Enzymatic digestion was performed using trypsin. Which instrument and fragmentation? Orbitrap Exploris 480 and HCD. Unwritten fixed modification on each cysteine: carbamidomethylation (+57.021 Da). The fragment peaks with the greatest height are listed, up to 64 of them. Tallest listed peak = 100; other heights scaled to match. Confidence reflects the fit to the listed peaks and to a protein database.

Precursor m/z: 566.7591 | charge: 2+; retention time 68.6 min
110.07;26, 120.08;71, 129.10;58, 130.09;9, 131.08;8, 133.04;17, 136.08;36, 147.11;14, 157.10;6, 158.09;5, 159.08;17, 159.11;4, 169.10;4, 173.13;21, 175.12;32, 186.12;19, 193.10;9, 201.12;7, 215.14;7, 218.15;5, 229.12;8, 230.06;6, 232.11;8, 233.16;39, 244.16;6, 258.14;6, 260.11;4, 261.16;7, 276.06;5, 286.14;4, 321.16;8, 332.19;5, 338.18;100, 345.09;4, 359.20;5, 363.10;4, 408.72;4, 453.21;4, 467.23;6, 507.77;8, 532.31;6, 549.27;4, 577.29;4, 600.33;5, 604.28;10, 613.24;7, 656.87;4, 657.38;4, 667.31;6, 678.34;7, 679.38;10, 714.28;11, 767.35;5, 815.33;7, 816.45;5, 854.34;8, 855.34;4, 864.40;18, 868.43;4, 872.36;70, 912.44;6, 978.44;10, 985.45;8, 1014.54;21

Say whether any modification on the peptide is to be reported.
No.

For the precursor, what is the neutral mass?
Neutral mass = 2 × (m/z − 1.00728) = 1131.504 Da.

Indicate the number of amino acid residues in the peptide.
Residue count: 9.

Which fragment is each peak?
120.08  imm F
133.04  imm C(cam)
136.08  imm Y
158.09  y1-NH3
175.12  y1
233.16  a2
261.16  b2
453.21  y3
613.24  y4
714.28  y5
815.33  y6
854.34  y7-H2O
855.34  y7-NH3
872.36  y7
985.45  y8

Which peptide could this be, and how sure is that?
FLGTTCYDR (95%); FLGTTCDYR (5%)
Two adjacent residues could be the other way round.

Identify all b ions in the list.
b2.